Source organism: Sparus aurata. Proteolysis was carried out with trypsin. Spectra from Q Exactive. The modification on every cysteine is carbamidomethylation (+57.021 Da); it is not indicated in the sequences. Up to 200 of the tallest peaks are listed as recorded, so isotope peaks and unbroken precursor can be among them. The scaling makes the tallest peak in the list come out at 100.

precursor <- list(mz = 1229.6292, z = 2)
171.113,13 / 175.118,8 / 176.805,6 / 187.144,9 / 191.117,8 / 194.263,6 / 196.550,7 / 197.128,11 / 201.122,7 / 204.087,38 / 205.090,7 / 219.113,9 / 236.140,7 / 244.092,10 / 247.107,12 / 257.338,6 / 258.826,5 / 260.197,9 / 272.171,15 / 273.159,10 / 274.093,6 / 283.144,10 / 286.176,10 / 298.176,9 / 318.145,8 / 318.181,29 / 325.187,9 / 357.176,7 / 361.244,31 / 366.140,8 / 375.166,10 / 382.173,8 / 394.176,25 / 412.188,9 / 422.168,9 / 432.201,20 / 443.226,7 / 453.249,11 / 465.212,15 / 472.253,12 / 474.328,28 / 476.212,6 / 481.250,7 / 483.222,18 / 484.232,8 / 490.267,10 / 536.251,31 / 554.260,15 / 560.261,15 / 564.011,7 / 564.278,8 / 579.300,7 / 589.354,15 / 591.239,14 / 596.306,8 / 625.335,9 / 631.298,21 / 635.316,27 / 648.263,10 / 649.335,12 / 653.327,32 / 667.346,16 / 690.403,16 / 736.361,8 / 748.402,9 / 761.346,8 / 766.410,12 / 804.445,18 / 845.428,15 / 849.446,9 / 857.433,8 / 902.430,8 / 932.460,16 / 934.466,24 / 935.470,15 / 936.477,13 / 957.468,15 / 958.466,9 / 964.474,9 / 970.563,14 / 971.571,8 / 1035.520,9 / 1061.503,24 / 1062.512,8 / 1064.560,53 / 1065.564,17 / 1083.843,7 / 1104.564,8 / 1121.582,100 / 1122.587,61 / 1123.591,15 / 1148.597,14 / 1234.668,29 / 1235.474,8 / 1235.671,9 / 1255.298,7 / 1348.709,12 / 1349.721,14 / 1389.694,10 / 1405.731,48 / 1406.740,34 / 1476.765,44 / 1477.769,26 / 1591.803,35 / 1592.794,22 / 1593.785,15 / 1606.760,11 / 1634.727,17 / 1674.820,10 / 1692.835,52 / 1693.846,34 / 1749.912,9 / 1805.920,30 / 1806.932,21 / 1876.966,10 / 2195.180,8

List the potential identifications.
* VAFYTALTDAGNLGPYNTDITLK 0.99

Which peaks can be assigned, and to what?
y10	1121.582
y10+i	1122.587
y9	1064.560
y16	1692.835
y13	1405.731
y14	1476.765
y15	1591.803
y13+i	1406.740
y16+i	1693.846
b6	653.327
y3	361.244
y17	1805.920
y11	1234.668
b3	318.181
y4	474.328
b6-18	635.316
y14+i	1477.769
int. FYT-18	394.176
y15+i	1592.794
y17+i	1806.932
y7	804.445
int. AFYT	483.222
y9+i	1065.564
y6	690.403
y5	589.354
y15+2i	1593.785
y10+2i	1123.591
y12+i	1349.721
int. PYNTD	591.239
b2	171.113
y12	1348.709
b7	766.410
int. PYN	375.166
int. TAL	286.176
y18	1876.966
y16-18	1674.820
int. DAG	244.092
y11+i	1235.671
a6	625.335
b10-18	1035.520
b9-18	964.474
b7-18	748.402
b8-18	849.446
int. FYT	412.188
y2	260.197
int. AF	219.113
int. AFY	382.173
y10-17	1104.564
b5-18	564.278
int. GPY	318.145
int. AF-28	191.117
int. PYNT	476.212

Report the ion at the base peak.
What appears at m/z 1121.582 is y10, namely the last 10 residues (GPYNTDITLK), charge 1+.

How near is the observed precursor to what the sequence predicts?
m/z calculated: 1229.6287. Resulting error: +0.4 ppm.

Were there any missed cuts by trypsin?
There are none.